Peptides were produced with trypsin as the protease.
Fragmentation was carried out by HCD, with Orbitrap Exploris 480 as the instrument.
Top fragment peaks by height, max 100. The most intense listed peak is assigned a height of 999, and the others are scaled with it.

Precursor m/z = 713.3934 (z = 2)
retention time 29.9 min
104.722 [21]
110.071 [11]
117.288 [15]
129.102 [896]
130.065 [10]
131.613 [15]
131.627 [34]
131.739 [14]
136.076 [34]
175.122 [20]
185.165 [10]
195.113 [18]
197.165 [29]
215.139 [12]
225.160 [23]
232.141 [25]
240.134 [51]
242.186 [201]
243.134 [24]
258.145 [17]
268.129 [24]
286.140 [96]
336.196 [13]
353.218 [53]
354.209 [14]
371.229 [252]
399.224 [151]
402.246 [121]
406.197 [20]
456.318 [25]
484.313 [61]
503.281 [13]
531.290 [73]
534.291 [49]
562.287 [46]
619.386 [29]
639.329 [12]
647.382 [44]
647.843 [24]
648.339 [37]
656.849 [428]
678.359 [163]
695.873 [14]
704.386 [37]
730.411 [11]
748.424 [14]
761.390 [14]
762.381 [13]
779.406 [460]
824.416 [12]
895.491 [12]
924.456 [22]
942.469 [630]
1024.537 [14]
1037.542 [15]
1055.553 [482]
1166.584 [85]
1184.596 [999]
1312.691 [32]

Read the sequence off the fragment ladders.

Precursor m/z = 713.3934, charge = 2+, neutral mass = 1424.772 Da.

y series (read from the C-terminus; start 19.018, water plus a proton):
y1 175.122: +156.104 = R
y2 232.141: +57.019 = G
y4 402.246: +170.105 = a gap consistent with A + V, or G + L/I
y5 531.290: +129.044 = E
y6 678.359: +147.069 = F
y7 779.406: +101.047 = T
y8 942.469: +163.063 = Y
y9 1055.553: +113.084 = L/I
y10 1184.596: +129.043 = E
y11 1312.691: +128.095 = K
Mass difference, last y ion to MH+: 113.09 = L/I

From a start of one proton (1.007), the b ions read from the N-terminal end:
b2 242.186: +241.179 = a gap consistent with K + L/I
b3 371.229: +129.043 = E
b4 484.313: +113.084 = L/I
b5 647.382: +163.069 = Y
b6 748.424: +101.042 = T
b7 895.491: +147.067 = F
b8 1024.537: +129.046 = E

Result: LKELYTFE{170.105}GR, incomplete where a mass is shown. I and L are not distinguished.

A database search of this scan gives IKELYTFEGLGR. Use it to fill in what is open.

Gap 170.105 -> GL (170.106)
Its calculated mass is 1424.766 Da, and the precursor gives 1424.772.

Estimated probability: 0.99
Peak annotations:
  136.076 imm(Y)
  175.122 y_1
  215.139 int(EL-CO)
  225.160 b_2-NH3
  232.141 y_2
  240.134 int(KE-H2O)
  242.186 b_2
  243.134 int(EL)
  258.145 int(KE)
  353.218 b_3-H2O
  371.229 b_3
  402.246 y_4
  406.197 int(ELY)
  456.318 a_4
  484.313 b_4
  531.290 y_5
  534.291 int(KELY)
  619.386 a_5
  647.382 b_5
  647.843 y_11-H2O²⁺
  648.339 y_11-NH3²⁺
  656.849 y_11²⁺
  678.359 y_6
  704.386 parent-H2O²⁺
  730.411 b_6-H2O
  748.424 b_6
  761.390 y_7-H2O
  762.381 y_7-NH3
  779.406 y_7
  895.491 b_7
  924.456 y_8-H2O
  942.469 y_8
  1024.537 b_8
  1037.542 y_9-H2O
  1055.553 y_9
  1166.584 y_10-H2O
  1184.596 y_10
  1312.691 y_11